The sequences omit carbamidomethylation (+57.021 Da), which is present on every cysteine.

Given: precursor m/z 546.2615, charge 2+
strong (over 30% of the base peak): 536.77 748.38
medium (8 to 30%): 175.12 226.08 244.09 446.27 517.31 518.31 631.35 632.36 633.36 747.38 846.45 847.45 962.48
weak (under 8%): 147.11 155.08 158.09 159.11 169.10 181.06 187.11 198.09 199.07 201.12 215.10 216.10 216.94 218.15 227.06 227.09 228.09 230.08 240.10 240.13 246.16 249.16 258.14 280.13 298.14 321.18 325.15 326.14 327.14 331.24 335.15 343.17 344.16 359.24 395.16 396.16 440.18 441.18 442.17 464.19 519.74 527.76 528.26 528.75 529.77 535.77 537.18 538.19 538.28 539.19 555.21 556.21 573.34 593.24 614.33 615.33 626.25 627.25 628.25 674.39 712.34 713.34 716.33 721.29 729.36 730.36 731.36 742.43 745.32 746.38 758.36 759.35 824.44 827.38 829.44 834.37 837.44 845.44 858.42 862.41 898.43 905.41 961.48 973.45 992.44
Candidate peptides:
1. VSALQEECR, very likely
Theoretical neutral mass: 1090.5077 Da | Explained intensity: 8% | Backbone bonds with an ion: 8 of 8 | Taxon: Bos taurus | Observed mass: 1090.508 Da | Order not shown by the fragments: none
Explained peaks:
158.09,y1-NH3
159.11,a2
169.10,b2-H2O
175.12,y1
187.11,b2
240.13,b3-H2O
258.14,b3
335.15,y2
464.19,y3
593.24,y4
721.29,y5
834.37,y6
905.41,y7
992.44,y8
Probable co-eluting peptide: QDVDNASLAR [z=2] - b2 244.09, y2 246.16, y3 359.24, y4 446.27, y5 517.31, y6 631.35, y7 746.38, y8 845.44

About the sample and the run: Sample organism: Bos taurus. Experimental condition: material: testes parenchyma. Cleavage enzyme: trypsin. Peptides were fragmented with HCD and the spectra were recorded on Q Exactive.